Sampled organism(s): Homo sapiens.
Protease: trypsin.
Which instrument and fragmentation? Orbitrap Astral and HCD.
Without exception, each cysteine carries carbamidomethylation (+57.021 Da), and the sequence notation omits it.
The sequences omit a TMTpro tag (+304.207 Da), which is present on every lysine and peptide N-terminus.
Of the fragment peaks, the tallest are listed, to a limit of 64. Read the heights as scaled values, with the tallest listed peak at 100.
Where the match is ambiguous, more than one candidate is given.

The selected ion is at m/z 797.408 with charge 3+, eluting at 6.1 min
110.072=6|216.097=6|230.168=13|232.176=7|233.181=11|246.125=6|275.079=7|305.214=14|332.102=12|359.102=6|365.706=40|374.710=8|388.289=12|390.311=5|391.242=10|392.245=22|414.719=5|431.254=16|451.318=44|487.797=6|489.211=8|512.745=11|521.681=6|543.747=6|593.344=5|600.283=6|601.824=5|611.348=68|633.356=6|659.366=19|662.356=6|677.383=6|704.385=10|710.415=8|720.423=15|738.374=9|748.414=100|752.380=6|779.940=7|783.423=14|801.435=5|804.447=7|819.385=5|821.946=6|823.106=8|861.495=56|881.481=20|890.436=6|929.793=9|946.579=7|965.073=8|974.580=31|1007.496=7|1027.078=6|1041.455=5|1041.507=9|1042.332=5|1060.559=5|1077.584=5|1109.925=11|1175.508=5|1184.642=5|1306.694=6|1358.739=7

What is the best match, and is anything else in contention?
SPSTAILCNTCGNVCK - high

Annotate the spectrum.
  216.097 int(NT)
  275.079 int(CN)
  305.214 cleaved tag
  332.102 int(CGN)
  392.245 b(1)
  451.318 y(1)
  489.211 int(LCNT)
  512.745 y(6)-NH3^2
  611.348 y(2)
  659.366 b(4)-H2O
  677.383 b(4)
  710.415 y(3)
  720.423 a(5)
  748.414 b(5)
  861.495 b(6)
  881.481 y(5)
  946.579 a(7)
  974.580 b(7)
  1041.507 y(6)

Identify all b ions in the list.
b1, b4, b5, b6 and b7.

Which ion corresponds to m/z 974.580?
The signal at m/z 974.580 is annotated b(7): the first 7 residues (SPSTAIL), charge 1+.